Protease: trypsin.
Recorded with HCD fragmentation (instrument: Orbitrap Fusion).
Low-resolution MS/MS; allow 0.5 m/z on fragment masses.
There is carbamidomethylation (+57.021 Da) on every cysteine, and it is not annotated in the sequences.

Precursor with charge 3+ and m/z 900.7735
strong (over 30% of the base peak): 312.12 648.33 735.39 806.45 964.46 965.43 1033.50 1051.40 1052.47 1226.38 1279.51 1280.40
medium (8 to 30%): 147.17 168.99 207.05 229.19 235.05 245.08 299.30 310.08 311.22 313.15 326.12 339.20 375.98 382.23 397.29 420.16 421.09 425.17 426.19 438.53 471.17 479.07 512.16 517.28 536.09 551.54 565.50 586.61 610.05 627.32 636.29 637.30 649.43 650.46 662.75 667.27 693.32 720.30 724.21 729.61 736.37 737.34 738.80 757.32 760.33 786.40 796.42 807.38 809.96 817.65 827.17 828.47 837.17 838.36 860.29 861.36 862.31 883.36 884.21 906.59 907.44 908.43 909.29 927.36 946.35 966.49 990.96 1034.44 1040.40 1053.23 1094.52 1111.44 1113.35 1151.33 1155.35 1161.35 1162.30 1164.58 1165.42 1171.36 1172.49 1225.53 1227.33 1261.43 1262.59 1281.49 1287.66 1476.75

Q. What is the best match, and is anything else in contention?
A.
* AYM[Oxidation]PMFGSPLNPVDISGTASPIQYK | 85%
* AYMPM[Oxidation]FGSPLNPVDISGTASPIQYK | 10%
The doubt is over which residue is modified.

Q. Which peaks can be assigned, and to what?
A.
147.17 y1
310.08 y2
648.33 y5
735.39 y6
806.45 y7
907.44 y8
964.46 y9
1051.40 y10
1164.58 y11
1279.51 y12
738.80 y14++
235.05 b2
479.07 b4
757.32 b6
1111.44 b10
1225.53 b11
420.16 y3-H2O
1033.50 y10-H2O
1262.59 y12-NH3
207.05 a2
649.43 y5 13C
736.37 y6 13C
807.38 y7 13C
1052.47 y10 13C
1280.40 y12 13C